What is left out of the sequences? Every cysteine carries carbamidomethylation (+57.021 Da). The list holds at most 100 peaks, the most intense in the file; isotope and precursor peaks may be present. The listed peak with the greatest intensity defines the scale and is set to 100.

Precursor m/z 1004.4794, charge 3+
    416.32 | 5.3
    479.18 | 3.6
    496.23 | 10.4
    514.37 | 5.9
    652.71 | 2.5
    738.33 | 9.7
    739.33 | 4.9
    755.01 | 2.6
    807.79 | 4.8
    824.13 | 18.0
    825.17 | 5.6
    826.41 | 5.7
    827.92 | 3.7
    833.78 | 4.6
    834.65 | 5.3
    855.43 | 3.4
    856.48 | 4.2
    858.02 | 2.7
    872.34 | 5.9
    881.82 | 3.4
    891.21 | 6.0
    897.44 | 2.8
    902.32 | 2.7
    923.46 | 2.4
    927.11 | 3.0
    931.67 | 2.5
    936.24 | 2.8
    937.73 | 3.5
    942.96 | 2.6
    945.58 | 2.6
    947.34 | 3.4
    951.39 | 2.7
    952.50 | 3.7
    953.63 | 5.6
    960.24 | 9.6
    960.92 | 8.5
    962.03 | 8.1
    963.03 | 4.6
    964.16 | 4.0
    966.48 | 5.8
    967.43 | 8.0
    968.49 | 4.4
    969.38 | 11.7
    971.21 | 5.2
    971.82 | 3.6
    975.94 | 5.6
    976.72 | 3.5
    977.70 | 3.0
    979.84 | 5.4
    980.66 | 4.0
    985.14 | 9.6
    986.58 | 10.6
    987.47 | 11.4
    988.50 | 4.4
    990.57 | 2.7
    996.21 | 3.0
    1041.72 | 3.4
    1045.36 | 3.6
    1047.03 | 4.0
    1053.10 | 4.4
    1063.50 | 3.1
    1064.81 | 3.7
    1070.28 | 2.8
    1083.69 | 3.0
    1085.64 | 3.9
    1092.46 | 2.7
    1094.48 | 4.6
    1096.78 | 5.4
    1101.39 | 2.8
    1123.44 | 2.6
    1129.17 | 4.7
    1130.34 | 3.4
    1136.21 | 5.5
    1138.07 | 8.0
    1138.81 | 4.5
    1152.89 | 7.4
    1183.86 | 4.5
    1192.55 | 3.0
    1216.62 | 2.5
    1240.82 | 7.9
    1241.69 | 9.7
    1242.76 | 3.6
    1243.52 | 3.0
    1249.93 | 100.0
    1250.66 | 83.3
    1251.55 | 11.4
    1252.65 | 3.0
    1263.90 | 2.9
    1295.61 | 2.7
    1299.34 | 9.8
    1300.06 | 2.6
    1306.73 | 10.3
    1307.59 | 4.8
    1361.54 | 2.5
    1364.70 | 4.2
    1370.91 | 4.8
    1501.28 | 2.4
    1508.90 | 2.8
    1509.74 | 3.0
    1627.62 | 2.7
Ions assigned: 416.32 [y4+], 738.33 [y7+], 1627.62 [y15+], 1249.93 [y23++], 514.37 [b6+], 496.23 [b6-H2O+], 739.33 [y7+ isotope]
Candidate: GSQGAIPPPDKAQHNDSEQTQSPPQPGSR
ID confidence: fairly high
Calculated mass: 3010.4129 Da
Share of listed intensity explained: 21%
Cleavages seen: 4 of 28
Protein's organism: Mus musculus
Residues the ladder does not order: G1-I6, P7-H14, N15-S22, P23-Q25, P26-R29

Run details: Material from Mus musculus was analysed. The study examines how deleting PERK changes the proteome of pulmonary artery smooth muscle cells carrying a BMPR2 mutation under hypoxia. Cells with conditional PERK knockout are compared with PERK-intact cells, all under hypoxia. Sample conditions: material: pulmonary artery smooth muscle cells; genotype: BMPR2 mutant, PERK conditional knockout; treatment: hypoxia. The digesting enzyme was trypsin. The peptides were measured on Orbitrap Fusion ETD. Expect fragment mass errors of up to 0.5 m/z.